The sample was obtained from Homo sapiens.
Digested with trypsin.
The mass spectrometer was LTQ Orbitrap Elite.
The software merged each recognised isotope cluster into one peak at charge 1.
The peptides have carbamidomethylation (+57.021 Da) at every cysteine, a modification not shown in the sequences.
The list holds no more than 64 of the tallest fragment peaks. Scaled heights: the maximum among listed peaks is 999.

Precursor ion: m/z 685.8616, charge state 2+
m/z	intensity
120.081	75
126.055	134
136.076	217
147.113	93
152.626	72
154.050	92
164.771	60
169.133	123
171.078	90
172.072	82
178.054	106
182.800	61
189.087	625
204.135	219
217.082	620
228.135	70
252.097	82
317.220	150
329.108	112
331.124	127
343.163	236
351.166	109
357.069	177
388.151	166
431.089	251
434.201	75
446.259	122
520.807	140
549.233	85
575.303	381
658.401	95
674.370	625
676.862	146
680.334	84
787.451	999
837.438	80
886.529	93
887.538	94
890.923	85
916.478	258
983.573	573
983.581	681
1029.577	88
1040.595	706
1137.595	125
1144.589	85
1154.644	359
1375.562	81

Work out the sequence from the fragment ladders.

The neutral mass calculated from the precursor m/z 685.8616 and charge 2+ is 1369.709 Da.

The y series is read from the C-terminus and starts from water plus a proton (19.018):
y1 147.113: +128.095 = K
y2 204.135: +57.022 = G
y3 317.220: +113.085 = L/I
y4 446.259: +129.039 = E
y5 575.303: +129.044 = E
y6 674.370: +99.067 = V
y7 787.451: +113.081 = L/I
y8 886.529: +99.078 = V
y9 983.573: +97.044 = P
y10 1040.595: +57.022 = G
y11 1154.644: +114.049 = N
From the final y ion to the full peptide (MH+): 216.07 = possibly D + T, or E + S (order not shown)

b series, reading in from the N-terminus, initial value a proton (1.007):
b2 217.082: +216.075 = possibly D + T, or E + S (order not shown)
b3 331.124: +114.042 = N
b4 388.151: +57.027 = G

These steps get as far as [gap 216.075]NGPVLVEELGK, leaving the gaps open. Any L could be I.

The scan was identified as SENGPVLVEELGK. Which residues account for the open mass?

216.075: SE, 216.075 by calculation
Peptide mass: 1369.709 Da (calculated).

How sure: 99%
Labelled peaks:
y1 147.113
y2 204.135
y3 317.220
y4 446.259
y5 575.303
y6 674.370
y7 787.451
y8 886.529
y9 983.573
y10 1040.595
y10²⁺ 520.807
y11 1154.644
b2 217.082
b3 331.124
b4 388.151
y11-NH3 1137.595
b7-NH3 680.334
a2 189.087
precursor-H2O²⁺ 676.862
int. NG 172.072
y8 13C 887.538